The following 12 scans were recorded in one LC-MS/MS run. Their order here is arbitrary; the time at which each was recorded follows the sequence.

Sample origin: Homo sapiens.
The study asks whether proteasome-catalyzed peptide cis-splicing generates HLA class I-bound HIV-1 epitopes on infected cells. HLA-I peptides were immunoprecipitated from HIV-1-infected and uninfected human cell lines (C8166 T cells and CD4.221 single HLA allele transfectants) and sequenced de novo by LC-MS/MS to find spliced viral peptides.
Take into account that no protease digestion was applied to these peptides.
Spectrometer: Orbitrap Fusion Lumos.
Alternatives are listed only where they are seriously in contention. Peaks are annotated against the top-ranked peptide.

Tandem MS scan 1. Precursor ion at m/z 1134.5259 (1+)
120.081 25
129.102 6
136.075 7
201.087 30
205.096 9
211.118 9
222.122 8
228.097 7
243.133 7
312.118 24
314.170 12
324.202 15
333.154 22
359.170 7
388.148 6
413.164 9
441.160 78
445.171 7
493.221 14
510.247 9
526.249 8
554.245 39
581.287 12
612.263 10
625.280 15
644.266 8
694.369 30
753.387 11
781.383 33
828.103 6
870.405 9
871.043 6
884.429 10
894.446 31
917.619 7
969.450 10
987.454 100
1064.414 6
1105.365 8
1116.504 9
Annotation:
y4	510.247
y5	581.287
y6	694.369
y8	894.446
b3	312.118
b4	441.160
b5	554.245
b6	625.280
b7	781.383
b9	969.450
y2-H2O	205.096
a4	413.164
a5	526.249
a7	753.387
p-H2O	1116.504
EA internal	201.087
EL internal	243.133
AEL internal	314.170
immonium F	120.081
Ranked matches:
- [Gln->pyro-Glu]-QEAELARMGF (99%)
tR = 79.9 min

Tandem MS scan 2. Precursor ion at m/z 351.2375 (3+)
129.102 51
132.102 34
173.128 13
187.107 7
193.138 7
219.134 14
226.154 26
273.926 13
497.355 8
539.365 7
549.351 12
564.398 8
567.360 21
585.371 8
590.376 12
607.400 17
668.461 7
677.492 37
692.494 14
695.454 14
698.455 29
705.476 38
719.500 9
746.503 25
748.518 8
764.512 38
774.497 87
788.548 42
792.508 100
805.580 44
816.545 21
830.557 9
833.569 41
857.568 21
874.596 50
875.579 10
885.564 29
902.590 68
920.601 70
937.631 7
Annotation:
y1	132.102
y2	219.134
y6	698.455
b2	226.154
b5	607.400
b7	833.569
b8	920.601
b5-NH3	590.376
b7-NH3	816.545
b8-H2O	902.590
a7	805.580
PRILS internal	567.360
PKPRIL internal	705.476
Ranked matches:
- KPKPRILSI (99%)
tR = 30.5 min

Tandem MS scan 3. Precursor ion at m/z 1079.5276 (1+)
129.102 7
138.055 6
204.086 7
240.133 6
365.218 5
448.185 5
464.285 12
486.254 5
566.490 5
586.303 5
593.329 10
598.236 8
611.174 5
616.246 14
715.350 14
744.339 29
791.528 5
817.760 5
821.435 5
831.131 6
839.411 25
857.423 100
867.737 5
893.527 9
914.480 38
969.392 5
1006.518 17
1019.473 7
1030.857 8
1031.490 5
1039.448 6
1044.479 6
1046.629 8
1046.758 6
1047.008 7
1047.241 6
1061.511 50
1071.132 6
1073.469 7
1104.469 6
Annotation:
y4	464.285
y5	593.329
y7	821.435
b5	616.246
b6	744.339
b7	857.423
b5-H2O	598.236
b7-H2O	839.411
p-H2O	1061.511
IDEK internal	486.254
Ranked matches:
- EEIDEKIGF (99%)
tR = 52.7 min

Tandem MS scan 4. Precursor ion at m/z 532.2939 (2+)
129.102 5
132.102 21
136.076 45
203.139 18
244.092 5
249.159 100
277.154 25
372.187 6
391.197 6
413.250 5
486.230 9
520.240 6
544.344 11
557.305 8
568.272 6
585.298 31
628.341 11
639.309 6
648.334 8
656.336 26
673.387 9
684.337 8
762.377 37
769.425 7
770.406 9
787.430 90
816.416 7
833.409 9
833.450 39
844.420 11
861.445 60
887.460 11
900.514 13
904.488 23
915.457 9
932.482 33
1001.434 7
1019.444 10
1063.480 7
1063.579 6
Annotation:
y1	132.102
y2	203.139
y5	544.344
y6	673.387
y7	787.430
y8	900.514
b2	277.154
b3	391.197
b4	520.240
b5	648.334
b6	762.377
b7	861.445
b8	932.482
y7-H2O	769.425
y7-NH3	770.406
b7-NH3	844.420
b8-NH3	915.457
a2	249.159
a7	833.450
a8	904.488
p	1063.579
NE internal	244.092
NEK internal	372.187
KNVA internal	413.250
NEKN internal	486.230
immonium Y	136.076
Ranked matches:
- YINEKNVAL (99%)
tR = 37.8 min

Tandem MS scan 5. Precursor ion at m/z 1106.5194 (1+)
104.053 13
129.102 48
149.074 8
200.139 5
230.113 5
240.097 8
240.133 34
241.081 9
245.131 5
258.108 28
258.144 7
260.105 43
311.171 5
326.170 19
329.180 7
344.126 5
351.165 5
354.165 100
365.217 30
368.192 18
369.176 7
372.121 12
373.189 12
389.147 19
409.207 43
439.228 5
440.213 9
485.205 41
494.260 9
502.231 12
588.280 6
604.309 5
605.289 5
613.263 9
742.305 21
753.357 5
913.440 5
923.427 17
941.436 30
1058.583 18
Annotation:
y3	365.217
y4	494.260
y6	753.357
b2	241.081
b3	354.165
b4	485.205
b5	613.263
b6	742.305
b8	941.436
y5-H2O	604.309
y5-NH3	605.289
b8-H2O	923.427
a3	326.170
a8	913.440
KA internal	200.139
QE-CO internal	230.113
QE-H2O internal	240.097
EK-H2O internal	240.133
IM internal	245.131
QE internal	258.108
EK internal	258.144
MQ internal	260.105
EKA-H2O internal	311.171
EKA internal	329.180
IMQ internal	373.189
MQE internal	389.147
EIMQ internal	502.231
immonium M	104.053
Ranked matches:
- [Gln->pyro-Glu]-QEIMQEKAF (99%)
tR = 61.0 min

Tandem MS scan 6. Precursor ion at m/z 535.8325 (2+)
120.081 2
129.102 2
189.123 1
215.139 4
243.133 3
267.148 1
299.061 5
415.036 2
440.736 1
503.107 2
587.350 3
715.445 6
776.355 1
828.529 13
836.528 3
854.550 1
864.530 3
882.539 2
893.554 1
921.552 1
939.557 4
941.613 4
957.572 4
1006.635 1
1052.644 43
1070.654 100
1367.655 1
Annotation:
y2	189.123
y5	587.350
y6	715.445
y7	828.529
y8	941.613
b2	243.133
b7	882.539
b8	939.557
b7-H2O	864.530
b8-H2O	921.552
a2	215.139
a7	854.550
p	1070.654
Ranked matches:
- ELLKRELGL (99%)
tR = 45.7 min

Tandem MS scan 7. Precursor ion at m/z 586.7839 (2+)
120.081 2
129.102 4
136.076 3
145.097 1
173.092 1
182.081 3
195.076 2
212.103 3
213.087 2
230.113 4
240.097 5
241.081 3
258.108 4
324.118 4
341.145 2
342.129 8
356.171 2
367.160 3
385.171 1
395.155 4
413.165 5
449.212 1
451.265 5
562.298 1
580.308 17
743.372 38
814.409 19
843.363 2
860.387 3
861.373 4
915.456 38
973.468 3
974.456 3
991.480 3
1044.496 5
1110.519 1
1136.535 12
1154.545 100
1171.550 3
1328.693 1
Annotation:
y1	182.081
y3	451.265
y4	580.308
y5	743.372
y6	814.409
y7	915.456
y8	1044.496
b2	258.108
b8	991.480
y4-H2O	562.298
b2-H2O	240.097
b2-NH3	241.081
b3-H2O	341.145
b3-NH3	342.129
b4-NH3	413.165
b7-H2O	860.387
b7-NH3	861.373
b8-H2O	973.468
b8-NH3	974.456
a2	230.113
TA-CO internal	145.097
TA internal	173.092
YER internal	449.212
immonium Y	136.076
Ranked matches:
- QETAYERLY (99%)
tR = 40.6 min

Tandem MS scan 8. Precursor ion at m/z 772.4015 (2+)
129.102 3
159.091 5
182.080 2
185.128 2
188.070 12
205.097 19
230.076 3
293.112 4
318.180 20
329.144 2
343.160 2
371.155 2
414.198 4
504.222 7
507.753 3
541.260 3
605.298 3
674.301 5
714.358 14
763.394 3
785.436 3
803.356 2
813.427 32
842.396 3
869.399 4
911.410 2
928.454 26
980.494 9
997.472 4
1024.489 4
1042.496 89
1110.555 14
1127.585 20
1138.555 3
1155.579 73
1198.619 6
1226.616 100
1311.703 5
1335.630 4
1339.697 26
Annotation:
y1	205.097
y2	318.180
b4	504.222
b6	714.358
b7	813.427
b8	928.454
b9	1042.496
b10	1155.579
b11	1226.616
b12	1339.697
b9-H2O	1024.489
b10-NH3	1138.555
b11-NH3^2	605.298
a7	785.436
a10	1127.585
a11	1198.619
a12	1311.703
p-H2O^2	763.394
IA internal	185.128
DN internal	230.076
VDN internal	329.144
DNI internal	343.160
DNIA internal	414.198
immonium W	159.091
Ranked matches:
- REMSPLVDNIALW (99%)
tR = 79.5 min

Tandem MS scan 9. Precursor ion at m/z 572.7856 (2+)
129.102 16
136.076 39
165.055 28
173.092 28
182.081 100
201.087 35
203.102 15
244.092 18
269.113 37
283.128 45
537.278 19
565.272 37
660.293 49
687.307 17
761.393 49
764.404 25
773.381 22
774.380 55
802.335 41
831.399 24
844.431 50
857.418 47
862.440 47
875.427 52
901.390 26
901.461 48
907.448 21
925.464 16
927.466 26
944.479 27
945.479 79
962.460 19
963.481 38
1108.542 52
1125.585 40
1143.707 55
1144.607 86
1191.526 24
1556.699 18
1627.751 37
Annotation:
y1	182.081
y2	283.128
y7	831.399
y8	944.479
b2	201.087
b5	565.272
b7	761.393
b8	862.440
b9	963.481
b8-H2O	844.431
b9-H2O	945.479
a2	173.092
a5	537.278
TT internal	203.102
immonium Y	136.076
Ranked matches:
- AEINHPVTTY (99%)
tR = 32.6 min

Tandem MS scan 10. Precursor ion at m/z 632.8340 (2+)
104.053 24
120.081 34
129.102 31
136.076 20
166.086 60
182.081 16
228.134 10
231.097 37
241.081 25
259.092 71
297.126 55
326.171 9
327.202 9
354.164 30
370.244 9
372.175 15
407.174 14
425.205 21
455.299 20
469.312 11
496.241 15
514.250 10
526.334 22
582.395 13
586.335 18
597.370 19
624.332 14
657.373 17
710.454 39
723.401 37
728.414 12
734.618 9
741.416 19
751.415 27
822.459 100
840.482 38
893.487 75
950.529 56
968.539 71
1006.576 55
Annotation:
y1	166.086
y2	297.126
y6	751.415
y7	822.459
y8	893.487
y9	1006.576
b2	259.092
b3	372.175
b5	514.250
b7	741.416
b8	840.482
b9	968.539
y3-H2O	407.174
b2-H2O	241.081
b3-H2O	354.164
b4-H2O	425.205
b5-H2O	496.241
b7-H2O	723.401
b9-H2O	950.529
a2	231.097
VQ internal	228.134
VVQ internal	327.202
AAKV internal	370.244
KVVQ internal	455.299
immonium M	104.053
immonium F	120.081
Ranked matches:
- EELAAKVVQMF (99%)
tR = 72.1 min

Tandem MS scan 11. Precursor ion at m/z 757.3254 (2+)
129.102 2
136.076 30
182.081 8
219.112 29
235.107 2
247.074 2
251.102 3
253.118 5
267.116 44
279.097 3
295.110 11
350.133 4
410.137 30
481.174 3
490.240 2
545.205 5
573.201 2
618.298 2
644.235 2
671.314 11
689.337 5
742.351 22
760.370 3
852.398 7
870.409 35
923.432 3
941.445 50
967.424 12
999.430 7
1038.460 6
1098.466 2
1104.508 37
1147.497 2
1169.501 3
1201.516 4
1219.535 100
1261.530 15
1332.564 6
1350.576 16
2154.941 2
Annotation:
y1	182.081
y2	253.118
y5	671.314
y6	742.351
y7	870.409
y8	941.445
y9	1104.508
y10	1219.535
y11	1350.576
b2	295.110
b3	410.137
b4	573.201
b5	644.235
b8	999.430
b10	1261.530
b11	1332.564
y2-H2O	235.107
y3-H2O	350.133
y7-H2O	852.398
y8-H2O	923.432
y10-H2O	1201.516
a2	267.116
a4	545.205
MD internal	247.074
DY-CO internal	251.102
DY internal	279.097
MDYA internal	481.174
ARFD internal	490.240
immonium Y	136.076
Ranked matches:
- YMDYAQARFDAY (99%)
tR = 55.2 min

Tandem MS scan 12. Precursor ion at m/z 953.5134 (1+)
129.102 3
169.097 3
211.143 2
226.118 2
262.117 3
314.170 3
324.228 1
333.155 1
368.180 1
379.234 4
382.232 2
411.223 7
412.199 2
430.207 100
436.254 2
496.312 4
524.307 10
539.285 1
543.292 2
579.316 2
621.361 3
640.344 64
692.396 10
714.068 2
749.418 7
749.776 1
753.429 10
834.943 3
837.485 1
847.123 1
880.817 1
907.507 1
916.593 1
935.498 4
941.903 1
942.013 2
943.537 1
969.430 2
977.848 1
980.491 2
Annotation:
y2	262.117
y3	333.155
y4	430.207
y5	543.292
y6	640.344
y7	753.429
b3	314.170
b4	411.223
b5	524.307
b6	621.361
b7	692.396
b8	749.418
y4-H2O	412.199
a5	496.312
p-H2O	935.498
PA internal	169.097
LP internal	211.143
PAG internal	226.118
LPL internal	324.228
PLPA internal	379.234
PLPAG internal	436.254
Ranked matches:
- AELPLPAGW (99%)
tR = 82.6 min